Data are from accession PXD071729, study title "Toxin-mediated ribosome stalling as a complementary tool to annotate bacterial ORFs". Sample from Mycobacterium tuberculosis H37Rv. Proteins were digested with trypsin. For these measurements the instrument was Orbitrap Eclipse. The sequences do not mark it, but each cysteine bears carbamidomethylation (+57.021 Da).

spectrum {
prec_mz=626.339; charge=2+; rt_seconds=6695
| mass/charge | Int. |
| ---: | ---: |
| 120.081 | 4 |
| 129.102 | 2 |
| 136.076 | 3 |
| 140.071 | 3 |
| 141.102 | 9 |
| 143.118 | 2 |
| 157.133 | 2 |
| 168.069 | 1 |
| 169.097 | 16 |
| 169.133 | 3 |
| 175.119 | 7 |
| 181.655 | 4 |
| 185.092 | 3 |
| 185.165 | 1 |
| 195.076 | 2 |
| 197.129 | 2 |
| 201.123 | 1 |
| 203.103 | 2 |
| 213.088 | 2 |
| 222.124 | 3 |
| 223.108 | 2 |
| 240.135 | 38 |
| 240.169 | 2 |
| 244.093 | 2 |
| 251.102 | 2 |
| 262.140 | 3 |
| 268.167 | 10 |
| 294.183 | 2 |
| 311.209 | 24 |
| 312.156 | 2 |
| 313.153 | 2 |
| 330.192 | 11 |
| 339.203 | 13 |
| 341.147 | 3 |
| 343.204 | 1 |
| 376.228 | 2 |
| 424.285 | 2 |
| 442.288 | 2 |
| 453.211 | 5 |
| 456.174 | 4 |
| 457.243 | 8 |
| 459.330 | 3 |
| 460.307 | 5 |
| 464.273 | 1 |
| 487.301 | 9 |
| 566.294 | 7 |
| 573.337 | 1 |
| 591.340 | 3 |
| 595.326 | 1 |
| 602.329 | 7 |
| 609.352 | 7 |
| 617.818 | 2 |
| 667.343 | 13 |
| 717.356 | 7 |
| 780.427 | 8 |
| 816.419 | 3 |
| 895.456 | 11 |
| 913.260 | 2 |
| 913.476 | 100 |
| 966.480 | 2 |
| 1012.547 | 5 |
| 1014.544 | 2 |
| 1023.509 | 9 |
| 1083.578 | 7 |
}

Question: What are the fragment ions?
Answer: y1 +R = 175.119 | y4 +LAQ = 487.301 | y5 +D = 602.329 | y6 +D = 717.356 | y7 +V = 816.419 | y8 +P = 913.476 | y8^2+ = 457.243 | y9 +V = 1012.547 | y10 +A = 1083.578 | b2 +AP = 169.097 | b3 +A = 240.135 | b4 +V = 339.203 | y8-H2O = 895.456 | b3-H2O = 222.124 | a2 = 141.102 | a4 = 311.209 | p-NH3^2+ = 617.818 | int. VP-CO = 169.133 | int. VP = 197.129 | int. PAV = 268.167 | int. PVD = 312.156

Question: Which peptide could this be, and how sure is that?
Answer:
1) APAVPVDDLAQR | 99%
Probably mixed in: ETGADLTLYDR, 2+, precursor 627.30. Ions: y3 = 453.211 | y4 = 566.294 | y5 = 667.343 | y6 = 780.427 | y9 = 1023.509